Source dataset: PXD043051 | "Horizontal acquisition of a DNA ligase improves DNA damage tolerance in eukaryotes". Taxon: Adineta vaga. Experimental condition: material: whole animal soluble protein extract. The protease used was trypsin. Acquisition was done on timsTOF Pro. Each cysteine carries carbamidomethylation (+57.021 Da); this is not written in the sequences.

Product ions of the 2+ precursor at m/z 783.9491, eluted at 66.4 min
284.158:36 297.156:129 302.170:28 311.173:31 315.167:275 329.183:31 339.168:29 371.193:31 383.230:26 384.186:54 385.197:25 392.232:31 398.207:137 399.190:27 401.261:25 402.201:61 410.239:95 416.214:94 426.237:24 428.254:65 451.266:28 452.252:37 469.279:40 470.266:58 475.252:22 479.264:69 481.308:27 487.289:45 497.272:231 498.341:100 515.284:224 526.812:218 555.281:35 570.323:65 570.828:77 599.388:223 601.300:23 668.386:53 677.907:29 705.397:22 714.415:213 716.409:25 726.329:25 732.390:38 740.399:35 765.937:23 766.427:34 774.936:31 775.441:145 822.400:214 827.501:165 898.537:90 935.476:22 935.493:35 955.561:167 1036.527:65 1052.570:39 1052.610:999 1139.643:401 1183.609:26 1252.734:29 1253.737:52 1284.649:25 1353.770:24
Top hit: VNTISPGAIDTPLLR (0.70); or VNTLSPGAIDTPLLR (0.30)
Mass alone cannot separate the I and L versions.
Fragment matches for the leading candidate: 1052.61 y10; 1139.64 y11; 315.17 b3; 497.27 b5-H2O; 515.28 b5; 599.39 y5; 526.81 y10++; 714.42 y6; 955.56 y9; 827.50 y7; 775.44 p-NH3++; 297.16 b3-H2O; 498.34 y4; 410.24 b4-H2O; 416.21 internal NTIS; 898.54 y8; 570.83 y11++ M+1; 428.25 b4; 570.32 y11++; 668.39 y13-H2O++; 487.29 a5; 469.28 y9-H2O++; 740.40 b8; 555.28 internal PGAIDT; 329.18 internal NTI; 311.17 internal NTI-H2O; 774.94 p-H2O++; 1252.73 y12; 302.17 internal TIS; 481.31 y4-NH3; 1353.77 y13